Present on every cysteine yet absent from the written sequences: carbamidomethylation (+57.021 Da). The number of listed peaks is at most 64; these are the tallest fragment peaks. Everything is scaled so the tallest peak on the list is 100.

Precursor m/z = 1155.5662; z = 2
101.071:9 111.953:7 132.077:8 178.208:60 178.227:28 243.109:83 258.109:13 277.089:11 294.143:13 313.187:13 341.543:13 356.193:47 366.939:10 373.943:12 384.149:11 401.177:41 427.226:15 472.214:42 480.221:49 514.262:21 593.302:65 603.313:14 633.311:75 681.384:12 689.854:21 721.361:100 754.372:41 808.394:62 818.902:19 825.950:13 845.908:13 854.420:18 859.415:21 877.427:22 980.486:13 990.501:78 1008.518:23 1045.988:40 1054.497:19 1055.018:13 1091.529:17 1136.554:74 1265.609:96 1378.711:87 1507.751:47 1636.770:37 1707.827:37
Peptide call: DVQHLQSSLQELEEASANQIA (99%)
Elemental formula: C96H156N28O38
Mass error: +1.9 ppm
Share of listed intensity explained: 75%
Backbone bonds with an ion: 12 of 20
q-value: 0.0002
Assignments: 101.07 imm(Q), 243.11 internal NQ, 258.11 internal QE, 313.19 y3-H2O, 356.19 internal NQI, 401.18 internal SANQ, 427.23 y4-H2O, 480.22 b4, 593.30 b5, 603.31 y6, 633.31 b11++, 689.85 b12++, 721.36 b6, 754.37 b13++, 808.39 b7, 818.90 b14++, 845.91 b15-NH3++, 854.42 b15++, 877.43 b8-H2O, 1008.52 b9, 1045.99 b19-NH3++, 1054.50 b19++, 1136.55 b10, 1265.61 b11, 1378.71 b12, 1507.75 b13, 1636.77 b14, 1707.83 b15

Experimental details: Spectra were acquired by HCD fragmentation; the instrument was Orbitrap Fusion ETD. No biological sample was used; the peptides were synthesised.